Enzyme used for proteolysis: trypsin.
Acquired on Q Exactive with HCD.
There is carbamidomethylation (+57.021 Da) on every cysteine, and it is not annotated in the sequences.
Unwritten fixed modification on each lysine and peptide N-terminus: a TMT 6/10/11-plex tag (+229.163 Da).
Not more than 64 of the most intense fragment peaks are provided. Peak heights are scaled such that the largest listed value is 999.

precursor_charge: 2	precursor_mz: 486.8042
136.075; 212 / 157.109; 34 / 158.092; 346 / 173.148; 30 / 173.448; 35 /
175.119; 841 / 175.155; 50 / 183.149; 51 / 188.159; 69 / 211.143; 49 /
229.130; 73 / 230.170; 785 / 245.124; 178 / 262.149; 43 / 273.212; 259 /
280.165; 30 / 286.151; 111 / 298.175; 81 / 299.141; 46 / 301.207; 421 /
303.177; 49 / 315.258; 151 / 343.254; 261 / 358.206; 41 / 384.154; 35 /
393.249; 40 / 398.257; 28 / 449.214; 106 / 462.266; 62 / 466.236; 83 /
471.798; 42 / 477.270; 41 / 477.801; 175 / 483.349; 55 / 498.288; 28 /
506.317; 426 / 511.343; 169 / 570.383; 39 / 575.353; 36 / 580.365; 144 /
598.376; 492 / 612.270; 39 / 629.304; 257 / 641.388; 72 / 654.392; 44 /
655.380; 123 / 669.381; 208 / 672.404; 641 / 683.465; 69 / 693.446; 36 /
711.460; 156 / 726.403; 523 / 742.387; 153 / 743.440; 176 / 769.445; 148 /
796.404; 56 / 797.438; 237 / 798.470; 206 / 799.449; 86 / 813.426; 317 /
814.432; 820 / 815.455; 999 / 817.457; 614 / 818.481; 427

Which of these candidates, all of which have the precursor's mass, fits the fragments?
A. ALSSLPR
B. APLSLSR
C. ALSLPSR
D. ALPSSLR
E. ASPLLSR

B, namely APLSLSR. Matching the b and y ions to the spectrum gives 4 for A, 10 for B, 6 for C, 7 for D and 6 for E.

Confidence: 0.99
Peak annotations:
175.119	y1+
230.170	cleaved tag
672.404	y6+
598.376	b4+
301.207	b1+
158.092	y1-NH3+
273.212	a1+
245.124	y2-NH3+
477.801	prec-H2O++
511.343	b3+
711.460	b5+
580.365	b4-H2O+
655.380	y6-NH3+
298.175	internal PLS
683.465	a5+
462.266	y4+
483.349	a3+
654.392	y6-H2O+
262.149	y2+
358.206	y3-NH3+
570.383	a4+
575.353	y5+
693.446	b5-H2O+
157.109	y1-H2O+
280.165	internal PLS-H2O
398.257	b2+
498.288	internal PLSLS